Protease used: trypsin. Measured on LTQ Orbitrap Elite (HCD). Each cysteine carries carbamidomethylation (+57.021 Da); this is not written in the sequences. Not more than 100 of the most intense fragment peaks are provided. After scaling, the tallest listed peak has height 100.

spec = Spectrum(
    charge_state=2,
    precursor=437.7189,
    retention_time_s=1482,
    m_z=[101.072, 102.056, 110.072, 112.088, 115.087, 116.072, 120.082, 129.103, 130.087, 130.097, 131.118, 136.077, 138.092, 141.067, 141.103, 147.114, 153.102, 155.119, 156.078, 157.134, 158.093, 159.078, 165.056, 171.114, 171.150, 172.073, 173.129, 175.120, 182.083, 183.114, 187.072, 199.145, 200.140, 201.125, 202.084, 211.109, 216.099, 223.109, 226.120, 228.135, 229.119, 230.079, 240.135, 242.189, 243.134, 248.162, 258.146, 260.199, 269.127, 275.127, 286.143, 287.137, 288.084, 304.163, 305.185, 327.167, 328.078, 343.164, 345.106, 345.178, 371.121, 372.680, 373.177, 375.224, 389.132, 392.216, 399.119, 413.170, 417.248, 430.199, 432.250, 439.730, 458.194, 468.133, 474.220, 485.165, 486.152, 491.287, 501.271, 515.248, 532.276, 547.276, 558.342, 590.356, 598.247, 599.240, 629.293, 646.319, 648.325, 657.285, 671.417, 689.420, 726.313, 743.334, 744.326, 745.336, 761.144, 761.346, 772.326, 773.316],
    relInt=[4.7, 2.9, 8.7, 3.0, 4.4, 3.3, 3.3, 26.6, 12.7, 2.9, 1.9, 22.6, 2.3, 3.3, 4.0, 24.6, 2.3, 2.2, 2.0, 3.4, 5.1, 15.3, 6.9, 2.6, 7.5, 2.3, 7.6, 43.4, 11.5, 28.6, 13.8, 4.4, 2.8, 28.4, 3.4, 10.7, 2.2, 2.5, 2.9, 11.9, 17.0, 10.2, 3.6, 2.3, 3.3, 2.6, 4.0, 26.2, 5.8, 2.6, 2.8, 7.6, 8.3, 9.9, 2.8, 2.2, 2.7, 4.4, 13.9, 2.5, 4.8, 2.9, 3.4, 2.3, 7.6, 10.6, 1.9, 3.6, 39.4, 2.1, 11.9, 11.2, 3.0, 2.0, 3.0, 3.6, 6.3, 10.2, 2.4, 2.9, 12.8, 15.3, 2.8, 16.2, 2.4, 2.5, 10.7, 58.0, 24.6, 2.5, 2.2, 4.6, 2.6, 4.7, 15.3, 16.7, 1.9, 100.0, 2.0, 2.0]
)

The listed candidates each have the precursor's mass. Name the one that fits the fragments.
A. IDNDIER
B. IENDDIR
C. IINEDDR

A
Matches among the b and y ions: 9 for A, 3 for B and 2 for C.

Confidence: almost certain
Interpreted peaks: 175.120 is y1, 304.163 is y2, 417.248 is y3, 532.276 is y4, 646.319 is y5, 761.346 is y6, 229.119 is b2, 343.164 is b3, 458.194 is b4, 158.093 is y1-17, 287.137 is y2-17, 515.248 is y4-17, 629.293 is y5-17, 743.334 is y6-18, 744.326 is y6-17, 211.109 is b2-18, 201.125 is a2, 430.199 is a4, 202.084 is DN-28 internal, 230.079 is DN internal, 243.134 is IE internal, 345.106 is DND internal, 102.056 is Imm-E, 112.088 is Imm-R-17